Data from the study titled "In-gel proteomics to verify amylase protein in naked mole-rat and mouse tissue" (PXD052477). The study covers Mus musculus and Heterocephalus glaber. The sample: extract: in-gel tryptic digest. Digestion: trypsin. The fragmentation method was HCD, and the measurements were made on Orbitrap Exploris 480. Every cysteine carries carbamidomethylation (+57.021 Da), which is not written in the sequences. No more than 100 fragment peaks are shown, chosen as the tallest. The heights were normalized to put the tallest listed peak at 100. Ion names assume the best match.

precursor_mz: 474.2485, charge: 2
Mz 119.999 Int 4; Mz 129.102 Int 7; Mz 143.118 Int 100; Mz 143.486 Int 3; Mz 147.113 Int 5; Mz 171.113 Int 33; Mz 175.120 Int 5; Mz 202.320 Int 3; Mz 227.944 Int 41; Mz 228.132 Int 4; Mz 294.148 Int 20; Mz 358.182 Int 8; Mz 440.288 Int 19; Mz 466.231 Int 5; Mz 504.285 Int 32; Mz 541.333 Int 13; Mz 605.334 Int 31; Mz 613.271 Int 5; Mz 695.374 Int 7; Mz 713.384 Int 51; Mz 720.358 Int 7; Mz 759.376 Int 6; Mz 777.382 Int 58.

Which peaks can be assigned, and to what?
mz,ion
129.10,y1-H2O
143.12,a2
147.11,y1
171.11,b2
228.13,b3
294.15,y2
358.18,internal PIM[Oxidation]
440.29,y4-CH4SO
504.29,y4
541.33,y5-CH4SO
605.33,y5
713.38,y7-CH4SO
720.36,y6
759.38,y7-H2O
777.38,y7

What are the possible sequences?
AVGDTPIM[Oxidation]K (prob. 99%)

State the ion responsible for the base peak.
m/z 143.118: a2, the first 2 residues (AV), charge 1+, minus CO.

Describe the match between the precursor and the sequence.
m/z calculated: 474.2470. Resulting error: +3.2 ppm.

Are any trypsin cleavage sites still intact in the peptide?
None present.